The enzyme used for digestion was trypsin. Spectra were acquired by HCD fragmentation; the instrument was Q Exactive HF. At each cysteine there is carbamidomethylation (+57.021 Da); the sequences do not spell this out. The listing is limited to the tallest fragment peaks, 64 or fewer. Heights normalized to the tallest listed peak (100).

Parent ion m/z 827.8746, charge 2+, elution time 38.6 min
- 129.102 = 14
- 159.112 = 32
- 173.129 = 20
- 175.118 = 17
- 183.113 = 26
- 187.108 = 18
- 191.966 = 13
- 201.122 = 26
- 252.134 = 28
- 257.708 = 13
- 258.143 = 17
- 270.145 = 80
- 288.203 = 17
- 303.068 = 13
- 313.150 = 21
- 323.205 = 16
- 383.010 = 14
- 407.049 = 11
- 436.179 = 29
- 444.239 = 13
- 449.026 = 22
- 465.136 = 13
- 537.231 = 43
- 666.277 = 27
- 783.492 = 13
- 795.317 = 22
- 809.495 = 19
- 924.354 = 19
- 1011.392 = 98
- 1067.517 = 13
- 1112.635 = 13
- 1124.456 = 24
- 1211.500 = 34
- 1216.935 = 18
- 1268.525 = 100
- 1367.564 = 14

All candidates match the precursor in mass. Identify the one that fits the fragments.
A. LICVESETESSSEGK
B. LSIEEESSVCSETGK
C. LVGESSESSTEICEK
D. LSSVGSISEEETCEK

D
For the b and y ions, the match counts are 1 for A, 1 for B, 1 for C and 11 for D.

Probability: 99%
Annotated peaks:
y3	436.179
y4	537.231
y5	666.277
y6	795.317
y7	924.354
y8	1011.392
y9	1124.456
y10	1211.500
y11	1268.525
y12	1367.564
b2	201.122
b5	444.239
y1-H2O	129.102
y2-H2O	258.143
b2-H2O	183.113
b3-H2O	270.145
a2	173.129
internal SV-CO	159.112
internal SV	187.108